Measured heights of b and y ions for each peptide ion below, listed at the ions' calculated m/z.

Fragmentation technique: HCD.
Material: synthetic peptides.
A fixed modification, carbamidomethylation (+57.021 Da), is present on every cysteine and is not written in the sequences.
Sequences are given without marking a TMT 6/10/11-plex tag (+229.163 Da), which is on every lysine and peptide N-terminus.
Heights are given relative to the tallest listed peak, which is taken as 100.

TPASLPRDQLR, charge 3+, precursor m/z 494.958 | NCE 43
m/z 175.119: 93 y1+
m/z 288.203: 10 y2+
m/z 331.218: 100 b1+
m/z 392.725: 14 y6++
m/z 416.262: 73 y3+
m/z 428.271: 1 b2+
m/z 449.267: 4 y7++
m/z 476.793: 6 b7++
m/z 492.783: 6 y8++
m/z 499.308: 60 b3+
m/z 528.301: 5 y9++
m/z 531.289: 24 y4+
m/z 534.306: 23 b8++
m/z 576.828: 55 y10++
m/z 586.340: 86 b4+
m/z 598.335: 15 b9++
m/z 654.877: 5 b10++
m/z 699.424: 9 b5+
m/z 784.442: 3 y6+

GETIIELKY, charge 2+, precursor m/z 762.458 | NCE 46
m/z 182.081: 2 y1+
m/z 287.192: 17 b1+
m/z 416.234: 58 b2+
m/z 517.282: 100 b3+
m/z 539.339: 19 y2+
m/z 630.366: 71 b4+
m/z 652.423: 13 y3+
m/z 743.450: 31 b5+
m/z 781.466: 8 y4+
m/z 872.493: 30 b6+
m/z 894.550: 5 y5+
m/z 985.577: 4 b7+

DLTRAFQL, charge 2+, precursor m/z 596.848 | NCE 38
m/z 132.102: 12 y1+
m/z 260.160: 16 y2+
m/z 345.197: 72 b1+
m/z 358.219: 56 b4++
m/z 393.737: 26 b5++
m/z 407.229: 7 y3+
m/z 458.281: 40 b2+
m/z 467.271: 35 b6++
m/z 531.301: 70 b7++
m/z 559.329: 30 b3+
m/z 634.367: 11 y5+
m/z 715.430: 4 b4+
m/z 735.415: 39 y6+
m/z 848.499: 100 y7+
m/z 933.536: 12 b6+

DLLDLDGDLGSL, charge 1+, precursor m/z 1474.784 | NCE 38
m/z 345.197: 79 b1+
m/z 458.281: 50 b2+
m/z 571.365: 28 b3+
m/z 686.392: 100 b4+
m/z 799.476: 9 b5+
m/z 914.503: 29 b6+
m/z 971.525: 3 b7+
m/z 1086.552: 26 b8+
m/z 1199.636: 2 b9+
m/z 1256.657: 2 b10+

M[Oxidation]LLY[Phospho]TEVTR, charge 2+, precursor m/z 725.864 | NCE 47
m/z 175.119: 100 y1+
m/z 276.167: 35 y2+
m/z 375.235: 39 y3+
m/z 377.206: 18 b1+
m/z 490.290: 11 b2+
m/z 504.278: 25 y4+
m/z 603.374: 8 b3+
m/z 605.325: 10 y5+
m/z 846.403: 1 b4+
m/z 848.355: 8 y6+
m/z 961.439: 7 y7+
m/z 1074.523: 8 y8+

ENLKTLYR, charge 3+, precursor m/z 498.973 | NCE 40
m/z 175.119: 100 y1+
m/z 338.182: 10 y2+
m/z 359.213: 20 b1+
m/z 451.266: 7 y3+
m/z 455.290: 4 y5++
m/z 472.302: 47 b4++
m/z 473.256: 36 b2+
m/z 511.832: 6 y6++
m/z 522.826: 54 b5++
m/z 552.314: 11 y4+
m/z 568.853: 16 y7++
m/z 579.368: 23 b6++
m/z 586.340: 10 b3+
m/z 660.900: 18 b7++
m/z 909.572: 2 y5+
m/z 1136.699: 3 y7+

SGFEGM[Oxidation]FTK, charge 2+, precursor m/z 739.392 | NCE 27
m/z 317.202: 46 b1+
m/z 374.224: 22 b2+
m/z 376.276: 69 y1+
m/z 477.323: 34 y2+
m/z 521.292: 33 b3+
m/z 624.392: 44 y3+
m/z 650.335: 100 b4+
m/z 828.449: 64 y5+
m/z 854.392: 17 b6+
m/z 957.491: 24 y6+
m/z 1001.460: 14 b7+
m/z 1102.508: 20 b8+
m/z 1161.581: 24 y8+

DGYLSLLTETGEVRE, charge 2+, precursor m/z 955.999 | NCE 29
m/z 304.162: 12 y2+
m/z 345.197: 90 b1+
m/z 402.219: 26 b2+
m/z 403.230: 100 y3+
m/z 532.273: 4 y4+
m/z 565.282: 67 b3+
m/z 589.294: 13 y5+
m/z 678.366: 63 b4+
m/z 690.342: 60 y6+
m/z 765.398: 46 b5+
m/z 819.384: 15 y7+
m/z 878.482: 48 b6+
m/z 882.472: 69 b14++
m/z 920.432: 38 y8+
m/z 991.566: 56 b7+
m/z 1033.516: 37 y9+
m/z 1092.614: 17 b8+
m/z 1146.600: 23 y10+
m/z 1221.656: 29 b9+
m/z 1233.632: 46 y11+
m/z 1322.704: 9 b10+
m/z 1346.716: 27 y12+
m/z 1379.726: 5 b11+
m/z 1508.768: 24 b12+
m/z 1509.780: 16 y13+
m/z 1566.801: 36 y14+
m/z 1607.837: 5 b13+

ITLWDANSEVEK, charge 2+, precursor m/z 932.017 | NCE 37
m/z 343.254: 95 b1+
m/z 376.276: 82 y1+
m/z 444.302: 100 b2+
m/z 505.318: 49 y2+
m/z 557.386: 64 b3+
m/z 604.387: 35 y3+
m/z 733.429: 12 y4+
m/z 743.465: 16 b4+
m/z 820.461: 19 y5+
m/z 858.492: 57 b5+
m/z 929.529: 12 b6+
m/z 934.504: 13 y6+
m/z 1005.541: 33 y7+
m/z 1043.572: 9 b7+
m/z 1120.568: 19 y8+
m/z 1130.604: 5 b8+
m/z 1259.647: 9 b9+
m/z 1306.648: 15 y9+
m/z 1358.715: 4 b10+
m/z 1419.732: 6 y10+
m/z 1487.758: 3 b11+
m/z 1520.779: 9 y11+